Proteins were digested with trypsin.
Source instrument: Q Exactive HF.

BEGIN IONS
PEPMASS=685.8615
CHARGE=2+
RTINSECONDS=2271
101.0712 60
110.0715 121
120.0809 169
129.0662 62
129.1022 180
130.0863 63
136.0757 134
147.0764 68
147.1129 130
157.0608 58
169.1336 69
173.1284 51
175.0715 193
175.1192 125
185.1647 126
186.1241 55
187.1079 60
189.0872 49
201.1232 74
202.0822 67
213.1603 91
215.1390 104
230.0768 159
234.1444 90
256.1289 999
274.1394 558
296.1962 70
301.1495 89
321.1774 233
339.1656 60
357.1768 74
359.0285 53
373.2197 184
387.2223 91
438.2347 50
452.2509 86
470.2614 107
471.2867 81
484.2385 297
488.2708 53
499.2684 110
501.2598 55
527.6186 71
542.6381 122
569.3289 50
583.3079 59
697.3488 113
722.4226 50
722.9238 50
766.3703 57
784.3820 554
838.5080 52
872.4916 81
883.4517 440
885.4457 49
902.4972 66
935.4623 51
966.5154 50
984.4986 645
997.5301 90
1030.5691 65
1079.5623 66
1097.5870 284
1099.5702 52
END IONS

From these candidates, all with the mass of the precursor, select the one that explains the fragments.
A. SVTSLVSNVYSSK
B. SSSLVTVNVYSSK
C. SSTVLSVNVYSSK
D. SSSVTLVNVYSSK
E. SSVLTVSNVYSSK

Best fit: E
Matches (b and y ions) = 10 for A, 7 for B, 9 for C, 7 for D and 14 for E.

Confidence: 99%
Annotation:
mz,ion
129.1022,y1-H2O+
130.0863,y1-NH3+
136.0757,imm. Y
147.0764,a2+
147.1129,y1+
157.0608,b2-H2O+
173.1284,internal TV-CO
175.0715,b2+
185.1647,internal VL-CO
187.1079,internal SV
201.1232,internal TV
202.0822,internal SN
213.1603,internal VL
215.1390,internal LT
234.1444,y2+
256.1289,b3-H2O+
274.1394,b3+
301.1495,internal VSN
321.1774,y3+
387.2223,b4+
470.2614,b5-H2O+
484.2385,y4+
488.2708,b5+
569.3289,b6-H2O+
583.3079,y5+
697.3488,y6+
766.3703,y7-H2O+
784.3820,y7+
883.4517,y8+
984.4986,y9+
1079.5623,y10-H2O+
1097.5870,y10+